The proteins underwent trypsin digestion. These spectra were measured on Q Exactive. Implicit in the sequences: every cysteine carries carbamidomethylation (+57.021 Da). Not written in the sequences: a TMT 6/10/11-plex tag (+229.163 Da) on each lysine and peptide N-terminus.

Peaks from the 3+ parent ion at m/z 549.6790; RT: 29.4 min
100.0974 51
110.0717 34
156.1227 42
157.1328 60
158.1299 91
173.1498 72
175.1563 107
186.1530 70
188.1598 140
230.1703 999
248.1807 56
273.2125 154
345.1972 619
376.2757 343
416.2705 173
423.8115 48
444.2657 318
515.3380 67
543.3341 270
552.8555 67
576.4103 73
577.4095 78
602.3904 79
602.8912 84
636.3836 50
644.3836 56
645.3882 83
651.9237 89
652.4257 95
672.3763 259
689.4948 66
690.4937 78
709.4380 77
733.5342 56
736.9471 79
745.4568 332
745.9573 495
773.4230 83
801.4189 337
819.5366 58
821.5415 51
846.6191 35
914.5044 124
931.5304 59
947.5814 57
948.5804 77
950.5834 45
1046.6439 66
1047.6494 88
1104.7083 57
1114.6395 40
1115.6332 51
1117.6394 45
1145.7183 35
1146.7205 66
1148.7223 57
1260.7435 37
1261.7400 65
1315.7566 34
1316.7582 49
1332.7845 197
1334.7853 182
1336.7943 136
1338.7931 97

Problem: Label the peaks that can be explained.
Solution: 230.17 [tag ion], 345.20 [b1], 376.28 [y1], 416.27 [a2], 423.81 [y3^2+], 444.27 [b2], 515.34 [a3], 543.33 [b3], 552.86 [y5^2+], 602.39 [y6^2+], 602.89 [y6^2+ isotope], 636.38 [b7^2+], 644.38 [a4], 651.92 [y7^2+], 652.43 [y7^2+ isotope], 672.38 [b4], 733.53 [y2], 773.42 [a5], 801.42 [b5], 846.62 [y3], 914.50 [b6], 1104.71 [y5]

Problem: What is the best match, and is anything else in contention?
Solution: DVVEELKK, 0.99

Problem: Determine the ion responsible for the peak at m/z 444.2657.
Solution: m/z 444.2657: b2, the first 2 residues (DV), charge 1+.

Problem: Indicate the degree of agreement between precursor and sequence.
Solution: Theoretical m/z 549.6814; mass error -4.3 ppm.